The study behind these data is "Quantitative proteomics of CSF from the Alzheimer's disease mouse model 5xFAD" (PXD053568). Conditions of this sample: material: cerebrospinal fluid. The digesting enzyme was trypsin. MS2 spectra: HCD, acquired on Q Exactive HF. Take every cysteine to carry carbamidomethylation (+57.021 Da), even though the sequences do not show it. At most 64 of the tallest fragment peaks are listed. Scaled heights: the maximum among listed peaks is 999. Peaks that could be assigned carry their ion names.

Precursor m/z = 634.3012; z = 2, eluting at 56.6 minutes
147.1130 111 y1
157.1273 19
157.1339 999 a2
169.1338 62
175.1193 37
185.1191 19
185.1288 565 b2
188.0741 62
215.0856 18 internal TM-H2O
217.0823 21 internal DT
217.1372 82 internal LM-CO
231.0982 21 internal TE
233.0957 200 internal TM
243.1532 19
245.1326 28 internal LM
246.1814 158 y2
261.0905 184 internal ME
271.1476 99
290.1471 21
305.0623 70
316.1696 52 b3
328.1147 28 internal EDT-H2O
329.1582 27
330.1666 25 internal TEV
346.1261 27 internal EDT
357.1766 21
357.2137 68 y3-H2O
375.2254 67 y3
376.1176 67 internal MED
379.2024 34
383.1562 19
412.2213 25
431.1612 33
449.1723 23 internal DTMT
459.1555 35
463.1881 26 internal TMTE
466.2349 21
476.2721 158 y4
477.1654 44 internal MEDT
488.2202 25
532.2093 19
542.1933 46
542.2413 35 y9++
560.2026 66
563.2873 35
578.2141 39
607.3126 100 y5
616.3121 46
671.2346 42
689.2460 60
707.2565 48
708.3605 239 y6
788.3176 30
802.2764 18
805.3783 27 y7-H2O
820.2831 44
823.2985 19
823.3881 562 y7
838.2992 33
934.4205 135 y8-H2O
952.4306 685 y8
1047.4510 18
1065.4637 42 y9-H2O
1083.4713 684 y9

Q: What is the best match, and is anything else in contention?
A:
1. ALMEDTMTEVK, very high

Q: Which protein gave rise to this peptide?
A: Apolipoprotein E (Apoe, P08226), residues 72 to 82.